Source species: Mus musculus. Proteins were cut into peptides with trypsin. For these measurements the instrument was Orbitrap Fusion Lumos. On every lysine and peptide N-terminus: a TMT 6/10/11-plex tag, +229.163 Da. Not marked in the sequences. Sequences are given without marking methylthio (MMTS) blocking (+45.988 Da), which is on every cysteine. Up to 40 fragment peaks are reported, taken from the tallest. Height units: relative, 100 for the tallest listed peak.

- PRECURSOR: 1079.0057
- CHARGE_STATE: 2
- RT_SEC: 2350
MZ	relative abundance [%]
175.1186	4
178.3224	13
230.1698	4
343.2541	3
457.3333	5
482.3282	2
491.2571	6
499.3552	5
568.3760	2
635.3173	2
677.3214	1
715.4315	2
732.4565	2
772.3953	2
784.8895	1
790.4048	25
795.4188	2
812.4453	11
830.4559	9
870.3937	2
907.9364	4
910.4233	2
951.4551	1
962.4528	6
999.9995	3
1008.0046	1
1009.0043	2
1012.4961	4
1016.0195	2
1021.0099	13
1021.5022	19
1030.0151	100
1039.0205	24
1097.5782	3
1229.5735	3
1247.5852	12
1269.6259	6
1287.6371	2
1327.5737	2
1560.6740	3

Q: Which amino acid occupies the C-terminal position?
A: R (arginine).

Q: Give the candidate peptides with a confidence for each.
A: LRS[Phospho]EDGVEGDLGETQSR (0.99)

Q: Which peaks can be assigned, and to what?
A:
ion	m/z
parent-H3PO4^2+	1030.0151
y7	790.4048
y12	1247.5852
b5-H3PO4	812.4453
b10-H3PO4	1269.6259
y9	962.4528
y4	491.2571
b2	499.3552
tag ion	230.1698
y1	175.1186
y12-H2O	1229.5735
b8-H3PO4	1097.5782
b1	343.2541
y15-H3PO4	1560.6740
b3-H3PO4	568.3760
b10-H3PO4^2+	635.3173
y7-H2O	772.3953
b5	910.4233
b2-NH3	482.3282
b13-H3PO4^2+	784.8895
y6	677.3214

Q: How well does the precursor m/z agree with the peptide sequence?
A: m/z (calc) = 1079.0048; error = +0.9 ppm.

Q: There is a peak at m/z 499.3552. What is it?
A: The signal at m/z 499.3552 corresponds to b2, namely the first 2 residues (LR), charge 1+.

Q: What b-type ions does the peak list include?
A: b1, b2 and b5.